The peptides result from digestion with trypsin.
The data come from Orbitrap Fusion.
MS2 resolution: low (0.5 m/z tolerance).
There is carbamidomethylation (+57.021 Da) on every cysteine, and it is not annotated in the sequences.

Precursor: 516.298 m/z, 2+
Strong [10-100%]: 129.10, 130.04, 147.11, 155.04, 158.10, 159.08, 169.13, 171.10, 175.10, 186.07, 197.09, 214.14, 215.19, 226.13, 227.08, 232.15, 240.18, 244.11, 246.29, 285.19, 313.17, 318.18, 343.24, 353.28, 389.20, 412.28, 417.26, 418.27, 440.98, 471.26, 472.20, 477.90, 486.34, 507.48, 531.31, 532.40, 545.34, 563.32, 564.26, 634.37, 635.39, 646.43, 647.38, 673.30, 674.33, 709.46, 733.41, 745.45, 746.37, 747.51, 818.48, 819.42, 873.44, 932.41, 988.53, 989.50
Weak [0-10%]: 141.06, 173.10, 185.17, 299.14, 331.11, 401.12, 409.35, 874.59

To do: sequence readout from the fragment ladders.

The precursor is at m/z 516.298, its charge is 2+, and its neutral mass is 1030.581 Da.

Beginning at water plus a proton (19.018), read the y ions from the C-terminus:
y1 147.11: +128.09 = K/Q
y2 246.29: +99.18 = V
y3 409.35: +163.06 = Y
y5 563.32: +153.97 = a gap, perhaps G + P
y6 634.37: +71.05 = A
y7 747.51: +113.14 = L/I
y8 818.48: +70.97 = A
y9 932.41: +113.93 = N
Last y -> MH+ (whole peptide): 99.18 = V

Take a proton (1.007) as the start and read the b series from the N-terminus:
b2 214.14: +213.13 = a gap, perhaps G + R, or N + V
b3 285.19: +71.05 = A

These steps get as far as VNALA[gap 153.97]YV(K/Q), leaving the gaps open. Each L may be isoleucine.

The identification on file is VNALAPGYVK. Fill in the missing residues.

153.97: PG, 154.074 by calculation
Total: 1030.581 Da calculated, 1030.581 Da from the precursor.

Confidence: near certain
Ion assignments: y1-H2O at 129.10, y1 at 147.11, a2 at 186.07, b2-NH3 at 197.09, b2 at 214.14, y2 at 246.29, b3 at 285.19, y3 at 409.35, precursor-H2O^2 at 507.48, y5 at 563.32, y5 M+1 at 564.26, y6 at 634.37, y6 M+1 at 635.39, y7 at 747.51, y8 at 818.48, y8 M+1 at 819.42, y9 at 932.41